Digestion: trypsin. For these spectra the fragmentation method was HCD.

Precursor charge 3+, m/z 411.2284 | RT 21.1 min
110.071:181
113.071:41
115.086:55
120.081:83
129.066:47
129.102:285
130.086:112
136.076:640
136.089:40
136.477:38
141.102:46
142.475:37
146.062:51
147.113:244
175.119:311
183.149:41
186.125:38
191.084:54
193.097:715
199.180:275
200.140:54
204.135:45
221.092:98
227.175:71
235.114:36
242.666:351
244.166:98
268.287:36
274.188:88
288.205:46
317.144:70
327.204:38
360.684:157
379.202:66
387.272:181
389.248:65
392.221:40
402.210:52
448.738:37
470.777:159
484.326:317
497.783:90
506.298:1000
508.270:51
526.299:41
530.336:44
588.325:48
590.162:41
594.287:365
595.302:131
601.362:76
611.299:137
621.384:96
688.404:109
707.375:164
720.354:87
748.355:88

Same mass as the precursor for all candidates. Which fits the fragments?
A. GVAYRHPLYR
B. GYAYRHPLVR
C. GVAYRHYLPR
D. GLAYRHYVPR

Pick B, GYAYRHPLVR. Match counts for b and y ions: 1 for A, 12 for B, 1 for C and 2 for D.

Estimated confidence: 99%
Identified fragments: 175.119 [y1 +R] | 274.188 [y2 +V] | 387.272 [y3 +L] | 484.326 [y4 +P] | 242.666 [y4++] | 621.384 [y5 +H] | 389.248 [y6++ +R] | 470.777 [y7++ +Y] | 506.298 [y8++ +A] | 392.221 [y9+++ +Y] | 221.092 [b2 +GY] | 611.299 [b5 +AYR] | 748.355 [b6 +H] | 497.783 [y8-NH3++] | 193.097 [a2] | 110.071 [imm(H)] | 136.076 [imm(Y)]